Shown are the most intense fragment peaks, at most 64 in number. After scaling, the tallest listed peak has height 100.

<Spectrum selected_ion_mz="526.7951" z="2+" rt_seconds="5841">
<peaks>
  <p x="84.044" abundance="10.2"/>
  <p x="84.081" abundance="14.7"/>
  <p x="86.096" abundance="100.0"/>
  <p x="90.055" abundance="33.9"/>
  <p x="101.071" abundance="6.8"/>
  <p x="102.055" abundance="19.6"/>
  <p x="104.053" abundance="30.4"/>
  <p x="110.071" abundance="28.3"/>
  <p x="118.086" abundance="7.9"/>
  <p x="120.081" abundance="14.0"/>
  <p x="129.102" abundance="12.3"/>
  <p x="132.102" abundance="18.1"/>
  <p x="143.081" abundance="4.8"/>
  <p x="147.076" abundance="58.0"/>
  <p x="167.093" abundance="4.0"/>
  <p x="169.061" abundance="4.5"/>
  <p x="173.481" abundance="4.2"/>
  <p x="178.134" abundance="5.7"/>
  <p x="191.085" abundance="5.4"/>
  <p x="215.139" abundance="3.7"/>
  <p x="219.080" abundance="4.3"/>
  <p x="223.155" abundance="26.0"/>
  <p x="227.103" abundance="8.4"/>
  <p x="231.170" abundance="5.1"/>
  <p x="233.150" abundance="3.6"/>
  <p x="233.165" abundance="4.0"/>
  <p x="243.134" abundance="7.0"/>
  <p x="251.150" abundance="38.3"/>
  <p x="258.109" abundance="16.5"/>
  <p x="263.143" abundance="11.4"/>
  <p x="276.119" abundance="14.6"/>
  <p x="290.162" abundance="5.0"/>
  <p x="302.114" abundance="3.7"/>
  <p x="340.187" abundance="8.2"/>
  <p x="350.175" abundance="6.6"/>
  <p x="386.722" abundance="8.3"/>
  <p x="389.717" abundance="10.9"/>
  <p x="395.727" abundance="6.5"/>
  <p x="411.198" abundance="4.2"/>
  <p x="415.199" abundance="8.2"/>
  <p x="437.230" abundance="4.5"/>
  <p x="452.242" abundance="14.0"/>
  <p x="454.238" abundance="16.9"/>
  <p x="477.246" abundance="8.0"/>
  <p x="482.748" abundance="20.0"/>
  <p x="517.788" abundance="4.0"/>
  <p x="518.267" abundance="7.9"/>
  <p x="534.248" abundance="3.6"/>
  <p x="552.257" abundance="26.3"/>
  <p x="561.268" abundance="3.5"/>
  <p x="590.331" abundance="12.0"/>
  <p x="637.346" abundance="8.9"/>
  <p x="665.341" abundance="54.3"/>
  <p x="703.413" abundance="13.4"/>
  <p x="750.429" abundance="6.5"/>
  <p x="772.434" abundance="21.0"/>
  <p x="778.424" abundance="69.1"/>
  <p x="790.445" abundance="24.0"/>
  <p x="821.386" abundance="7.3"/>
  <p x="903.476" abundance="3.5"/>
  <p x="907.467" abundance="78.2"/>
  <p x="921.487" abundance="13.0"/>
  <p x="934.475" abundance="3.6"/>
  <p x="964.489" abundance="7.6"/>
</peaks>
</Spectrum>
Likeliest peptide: HLPEILSMI
Est. probability: 0.99
Modified residues: none; Chemical formula: C48H81N11O13S; Calculated monoisotopic mass: 1051.5736 Da; Matched intensity: 42%; Cleavages seen: 6 of 8; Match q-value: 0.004; Protein match: Cystine/glutamate transporter (SLC7A11, Q9UPY5); Protein's organism: Homo sapiens
Matched peaks: 132.102 is y(1) +I, 263.143 is y(2) +M, 350.175 is y(3) +S, 251.150 is b(2) +HL, 477.246 is b(4) +PE, 590.331 is b(5) +I, 703.413 is b(6) +L, 790.445 is b(7) +S, 395.727 is b(7)++, 921.487 is b(8) +M, 772.434 is b(7)-H2O, 386.722 is b(7)-H2O++, 903.476 is b(8)-H2O, 452.242 is b(8)-H2O++, 223.155 is a(2), 517.788 is precursor-H2O++, 340.187 is int LPE, 84.044 is imm(E-H2O), 86.096 is imm(L/I), 102.055 is imm(E), 104.053 is imm(M), 110.071 is imm(H)

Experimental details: Material from Homo sapiens was analysed. No protease digestion was performed before the peptides were measured. Fragment spectra were generated by HCD and measured on Orbitrap Fusion.